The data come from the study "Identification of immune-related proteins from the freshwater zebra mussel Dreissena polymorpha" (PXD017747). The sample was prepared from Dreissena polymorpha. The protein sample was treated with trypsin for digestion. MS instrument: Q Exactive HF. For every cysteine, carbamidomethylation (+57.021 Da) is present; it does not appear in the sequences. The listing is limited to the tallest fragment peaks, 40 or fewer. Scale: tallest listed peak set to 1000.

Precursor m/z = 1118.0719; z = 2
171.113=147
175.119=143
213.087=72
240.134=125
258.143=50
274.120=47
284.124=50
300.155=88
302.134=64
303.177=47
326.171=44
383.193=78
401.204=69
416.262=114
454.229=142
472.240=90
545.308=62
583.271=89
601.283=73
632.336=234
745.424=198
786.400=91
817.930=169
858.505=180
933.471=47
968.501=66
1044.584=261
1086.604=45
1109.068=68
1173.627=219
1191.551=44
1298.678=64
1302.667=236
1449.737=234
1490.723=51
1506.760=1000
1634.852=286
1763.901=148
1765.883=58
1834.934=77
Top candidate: GLETAEKGFEEWLLSELQR (99%)
Formula: C100H155N25O33
Matched intensity: 94%
Bonds covered: 17 of 18
Protein match: F-actin cross-linking protein (DPMN_090261, A0A9D4KXE1)
Residues: 369-387
Measured neutral mass: 2234.129 Da
Peak identities:
171.113 → b2
175.119 → y1
240.134 → int EK-H2O
258.143 → int EK
284.124 → int ETA-H2O
300.155 → b3
302.134 → int ETA
303.177 → y2
383.193 → b4-H2O
401.204 → b4
416.262 → y3
454.229 → b5-H2O
472.240 → b5
545.308 → y4
583.271 → b6-H2O
601.283 → b6
632.336 → y5
745.424 → y6
786.400 → b8
817.930 → y13++
858.505 → y7
933.471 → b9
968.501 → y16++
1044.584 → y8
1109.068 → precursor-H2O++
1173.627 → y9
1191.551 → b11
1302.667 → y10
1449.737 → y11
1490.723 → b13
1506.760 → y12
1634.852 → y13
1763.901 → y14
1834.934 → y15